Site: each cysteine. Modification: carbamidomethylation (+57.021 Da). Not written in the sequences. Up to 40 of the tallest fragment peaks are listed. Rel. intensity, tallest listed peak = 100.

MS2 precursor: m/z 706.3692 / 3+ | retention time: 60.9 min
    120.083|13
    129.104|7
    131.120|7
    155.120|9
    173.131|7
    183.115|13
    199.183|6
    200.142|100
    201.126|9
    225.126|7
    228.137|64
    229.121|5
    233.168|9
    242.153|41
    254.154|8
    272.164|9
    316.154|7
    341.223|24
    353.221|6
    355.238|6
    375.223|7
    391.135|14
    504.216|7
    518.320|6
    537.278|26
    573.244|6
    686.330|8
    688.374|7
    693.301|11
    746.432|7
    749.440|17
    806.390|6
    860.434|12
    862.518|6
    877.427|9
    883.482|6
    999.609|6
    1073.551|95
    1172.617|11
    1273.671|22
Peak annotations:
- y6, 693.301
- y7 +L, 806.390
- y8 +A, 877.427
- y10 +PV, 1073.551
- y10^2, 537.278
- y11 +V, 1172.617
- y12 +T, 1273.671
- b2 +NL, 228.137
- b3 +I, 341.223
- a2, 200.142
- int(TV-CO), 173.131
- int(TV-H2O), 183.115
- int(TV), 201.126
- int(ID), 229.121
- int(GIT-H2O), 254.154
- int(GIT), 272.164
- int(IDS), 316.154
- int(DSMG), 391.135
Interpretation: NLIDSMGITVPVALHLDHGD [90%]
Modifications: none
Calculated monoisotopic mass: 2116.0623 Da
Mass error: +11.1 ppm
Intensity explained: 68%
Backbone bonds with an ion: 8 of 19
Neutral mass: 2116.086 Da
Residues whose order the peaks leave open: N1-L2, D4-I8, P11-V12, H15-D20

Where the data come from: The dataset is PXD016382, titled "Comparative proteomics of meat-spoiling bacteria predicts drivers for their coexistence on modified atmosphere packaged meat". Proteolysis: trypsin. Acquisition details: instrument Q Exactive HF-X, fragmentation HCD.